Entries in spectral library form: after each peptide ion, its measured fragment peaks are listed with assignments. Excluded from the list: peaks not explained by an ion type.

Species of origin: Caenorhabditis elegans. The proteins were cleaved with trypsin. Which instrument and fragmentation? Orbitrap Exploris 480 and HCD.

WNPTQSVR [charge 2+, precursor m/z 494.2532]
1. 687.3741;1000 y6
2. 159.0909;462 imm. W
3. 284.1013;384 b2-NH3
4. 344.1900;234 y6++
5. 801.4224;139 y7
6. 175.1179;121 y1
7. 590.3226;116 y5
8. 301.1294;98 b2
9. 489.2755;78 y4
10. 669.3600;60 y6-H2O
11. 361.2177;40 y3
12. 670.3547;34 y6-NH3
Probability correct: 99%

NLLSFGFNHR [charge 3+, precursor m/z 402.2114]
1. 175.1180;1000 y1
2. 200.1378;680 a2
3. 120.0802;559 imm. F
4. 630.3050;549 y5
5. 389.1924;326 y6++
6. 315.6580;301 y5++
7. 777.3725;231 y6
8. 864.4081;218 y7
9. 432.7060;192 y7++
10. 426.2194;183 y3
11. 183.1119;168 int(LS-H2O)
12. 201.1220;135 int(LS)
13. 173.1277;107 int(LS-CO)
14. 312.1746;78 y2
15. 573.2878;72 y4
16. 158.0924;72 y1-NH3
17. 228.1327;69 b2
Probability correct: 99%

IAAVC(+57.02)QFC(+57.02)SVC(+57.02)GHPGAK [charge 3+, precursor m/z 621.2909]
1. 120.0803;1000 imm. F
2. 185.1279;626 b2
3. 372.2184;463 y4
4. 754.3082;454 y13++
5. 157.1328;453 a2
6. 129.1016;434 y1-H2O
7. 726.3358;357 y7
8. 147.1123;292 y1
9. 912.4288;289 y9
10. 133.0425;284 imm. C(cam)
11. 1219.5406;281 y11
12. 825.4023;257 y8
13. 1072.4635;221 y10
14. 256.1648;216 b3
15. 803.8538;151 y14++
16. 674.3011;148 y12++
17. 615.2852;140 p-H2O+++
Probability correct: 99%

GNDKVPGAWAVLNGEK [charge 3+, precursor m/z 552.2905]
1. 159.0913;1000 imm. W
2. 730.4073;520 y7
3. 739.3716;482 b8
4. 659.3690;461 y6
5. 560.3015;433 y5
6. 129.1017;327 y1-H2O
7. 147.1126;219 y1
8. 514.2610;211 b5
9. 668.3386;172 b7
10. 447.2194;156 y4
11. 130.0860;150 y1-NH3
12. 333.1741;132 y3
13. 543.2711;96 y5-NH3
14. 996.4773;94 b10
15. 713.3746;89 y7-NH3
Probability correct: 99%